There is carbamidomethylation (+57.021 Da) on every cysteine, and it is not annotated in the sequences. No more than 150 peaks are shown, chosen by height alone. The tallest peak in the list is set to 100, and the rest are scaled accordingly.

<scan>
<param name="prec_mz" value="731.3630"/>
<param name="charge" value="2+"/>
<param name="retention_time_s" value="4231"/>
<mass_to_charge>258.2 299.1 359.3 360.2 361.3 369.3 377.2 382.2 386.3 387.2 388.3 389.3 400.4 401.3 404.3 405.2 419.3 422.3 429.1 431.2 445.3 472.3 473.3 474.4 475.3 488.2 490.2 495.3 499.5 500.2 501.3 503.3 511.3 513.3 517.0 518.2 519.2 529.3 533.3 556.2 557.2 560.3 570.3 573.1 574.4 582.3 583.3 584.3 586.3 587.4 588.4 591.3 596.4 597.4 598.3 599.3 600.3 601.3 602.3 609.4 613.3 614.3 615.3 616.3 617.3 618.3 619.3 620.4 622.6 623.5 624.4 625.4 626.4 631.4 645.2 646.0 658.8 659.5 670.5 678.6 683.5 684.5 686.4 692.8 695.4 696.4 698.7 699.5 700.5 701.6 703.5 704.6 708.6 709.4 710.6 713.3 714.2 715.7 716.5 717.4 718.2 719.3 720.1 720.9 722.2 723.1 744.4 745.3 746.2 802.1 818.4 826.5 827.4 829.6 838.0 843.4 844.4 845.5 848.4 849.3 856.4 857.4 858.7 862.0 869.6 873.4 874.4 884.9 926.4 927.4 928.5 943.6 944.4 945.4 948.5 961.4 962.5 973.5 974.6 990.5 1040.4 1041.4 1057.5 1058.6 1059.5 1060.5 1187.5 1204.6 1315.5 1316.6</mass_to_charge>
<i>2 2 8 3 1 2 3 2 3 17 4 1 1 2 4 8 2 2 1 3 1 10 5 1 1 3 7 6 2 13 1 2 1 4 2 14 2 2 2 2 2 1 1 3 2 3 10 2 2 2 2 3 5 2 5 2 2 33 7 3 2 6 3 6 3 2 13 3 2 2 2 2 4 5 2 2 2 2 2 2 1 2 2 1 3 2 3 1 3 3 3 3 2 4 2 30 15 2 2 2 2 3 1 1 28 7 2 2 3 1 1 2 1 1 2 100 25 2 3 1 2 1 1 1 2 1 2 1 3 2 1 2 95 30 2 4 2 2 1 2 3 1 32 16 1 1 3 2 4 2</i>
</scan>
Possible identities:
- EAGFITPENVEQK (99%)
Modified residues: none
Chemical formula: C64H100N16O23
Precursor mass error: -2.2 ppm
Matched intensity: 57%
Backbone bonds with an ion: 7 of 12
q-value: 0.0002
Precursor neutral mass: 1460.711 Da
Explained peaks: 843.4: y7, 944.4: y8, 601.3: b6-18, 1057.5: y9, 945.4: y8 isotope, 722.2: precursor-18^2+, 844.4: y7 isotope, 387.2: y3-17 or b4-18, 518.2: b5, 619.3: b6, 500.2: b5-18, 405.2: b4, 490.2: a5, 602.3: b6-18 isotope, 404.3: y3, 1315.5: b12, 377.2: a4, 617.3: y5, 926.4: y8-18, 591.3: a6, 1187.5: b11, 620.4: b6 isotope, 826.5: y7-17, 600.3: y5-17, 529.3: y9^2+, 1316.6: b12 isotope, 618.3: y5 isotope, 519.2: b5 isotope, 501.3: b5-18 isotope

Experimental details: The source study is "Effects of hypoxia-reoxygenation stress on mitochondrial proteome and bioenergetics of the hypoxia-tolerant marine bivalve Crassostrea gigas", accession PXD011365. Taxonomy: Magallana gigas. The sample: material: gill mitochondria; extract: phosphoprotein-enriched mitochondrial proteins. For digestion, trypsin was used. Fragmentation: CID. Fragment masses are of low resolution, good to about 0.5 m/z.